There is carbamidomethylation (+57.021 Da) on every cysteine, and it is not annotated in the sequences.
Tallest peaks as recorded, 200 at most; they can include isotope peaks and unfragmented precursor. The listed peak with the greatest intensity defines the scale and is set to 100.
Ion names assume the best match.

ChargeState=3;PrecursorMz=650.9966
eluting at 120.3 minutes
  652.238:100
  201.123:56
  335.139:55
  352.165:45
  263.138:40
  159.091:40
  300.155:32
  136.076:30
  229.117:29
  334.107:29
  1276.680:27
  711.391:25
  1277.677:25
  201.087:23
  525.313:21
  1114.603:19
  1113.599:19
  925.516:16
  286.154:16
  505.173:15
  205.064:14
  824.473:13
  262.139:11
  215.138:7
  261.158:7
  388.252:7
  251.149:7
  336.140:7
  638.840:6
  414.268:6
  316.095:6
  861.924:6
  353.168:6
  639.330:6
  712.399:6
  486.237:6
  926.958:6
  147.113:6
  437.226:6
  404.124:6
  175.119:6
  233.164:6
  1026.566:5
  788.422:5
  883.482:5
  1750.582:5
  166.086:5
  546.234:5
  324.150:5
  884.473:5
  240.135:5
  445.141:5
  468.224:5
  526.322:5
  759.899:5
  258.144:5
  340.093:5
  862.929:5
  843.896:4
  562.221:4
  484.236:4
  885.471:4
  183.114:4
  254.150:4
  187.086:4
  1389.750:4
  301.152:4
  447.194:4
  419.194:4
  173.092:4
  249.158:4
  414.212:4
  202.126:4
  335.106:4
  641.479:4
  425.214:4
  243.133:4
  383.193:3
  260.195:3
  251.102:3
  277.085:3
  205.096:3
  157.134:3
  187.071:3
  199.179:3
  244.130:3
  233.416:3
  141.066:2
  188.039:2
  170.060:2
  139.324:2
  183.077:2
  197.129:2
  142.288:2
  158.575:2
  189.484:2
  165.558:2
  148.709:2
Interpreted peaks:
ion	m/z
imm. Y	136.076
y1	147.113
imm. W	159.091
a2	201.123
a2 iso1	202.126
b2	229.117
a3	258.144
int(EGM(+15.99)-H2O)	316.095
int(EGM(+15.99))	334.107
y3	388.252
int(LWH)	437.226
y4	525.313
b5	562.221
y10++	638.840
y5	711.391
y5 iso1	712.399
y12++	759.899
y6	824.473
y14++	861.924
y7	925.516
y8	1026.566
y9	1113.599
y9 iso1	1114.603
y10	1276.680
y10 iso1	1277.677
y11	1389.750
Best hit: VEGM(+15.99)EIYSTTLWHLQK, probability 99%
Modified residues: oxidation on M4
Molecular formula: C88H135N21O27S
Calculated mass: 1949.9557 Da
Backbone bonds with an ion: 12 of 15
Species: Homo sapiens

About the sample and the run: The sample was sourced from Homo sapiens. Sample details: strain: LoVo. The proteins were cleaved with trypsin. For these spectra the fragmentation method was HCD.